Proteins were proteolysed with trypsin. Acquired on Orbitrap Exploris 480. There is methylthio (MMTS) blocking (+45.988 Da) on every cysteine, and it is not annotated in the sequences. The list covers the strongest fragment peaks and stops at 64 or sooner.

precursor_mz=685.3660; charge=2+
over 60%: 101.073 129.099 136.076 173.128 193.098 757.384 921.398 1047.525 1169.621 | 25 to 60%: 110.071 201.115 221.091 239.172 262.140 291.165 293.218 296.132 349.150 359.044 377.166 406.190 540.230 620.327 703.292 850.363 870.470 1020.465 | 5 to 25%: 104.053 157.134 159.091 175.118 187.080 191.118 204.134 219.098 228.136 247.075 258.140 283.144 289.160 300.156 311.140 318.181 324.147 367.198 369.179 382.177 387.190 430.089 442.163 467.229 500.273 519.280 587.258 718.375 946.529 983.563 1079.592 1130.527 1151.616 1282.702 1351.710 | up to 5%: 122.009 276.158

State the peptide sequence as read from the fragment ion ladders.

The neutral mass is 1368.717 Da for the 2+ precursor at m/z 685.3660.

y series (read from the C-terminus; start 19.018, water plus a proton):
y2 204.134: +185.116 = maybe G + K; order not shown
y3 291.165: +87.031 = S
y4 406.190: +115.025 = a mass that would fit D
y5 519.280: +113.090 = L/I
y6 620.327: +101.047 = T
y7 757.384: +137.057 = H
y8 870.470: +113.086 = L/I
y9 983.563: +113.093 = L/I
y11 1169.621: +186.058 = maybe A + D, or E + G; order not shown
y12 1282.702: +113.081 = L/I
End of the y ladder to MH+: 87.02 = S

With a proton (1.007) as the starting point, the b ladder from the N-terminus reads:
b ion 258.140: +257.133 = maybe A + W, or E + K, or R + T; order not shown
b ion 387.190: +129.050 = E
b ion 500.273: +113.083 = L/I
b ion 1079.592: +579.319 = a gap, not read here
Gap between the last b ion and the whole peptide (MH+, less water): 272.12 = a gap, not read here

b 258.140 plus y 1169.621 differs from the neutral mass plus two protons by 57.03 = G

The steps fix SLGELLHTL<115.025>S<185.116>, where a mass stands for residues that they leave open. Read L as L or I.

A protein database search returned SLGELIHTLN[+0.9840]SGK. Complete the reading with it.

The gap of 115.025 is N[+0.9840], calculated 115.027.
The gap of 185.116 is GK, calculated 185.116.
The whole peptide comes to 1368.725 Da, against 1368.717 measured.

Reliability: confident
Interpreted peaks: 110.071 imm H, 173.128 a2, 204.134 y2, 258.140 b3, 291.165 y3, 300.156 internal LGE, 369.179 b4-H2O, 387.190 b4, 406.190 y4, 467.229 internal HTLN[+0.9840], 500.273 b5, 519.280 y5, 620.327 y6, 757.384 y7, 870.470 y8, 946.529 b9-H2O, 983.563 y9, 1079.592 b10, 1151.616 y11-H2O, 1169.621 y11, 1282.702 y12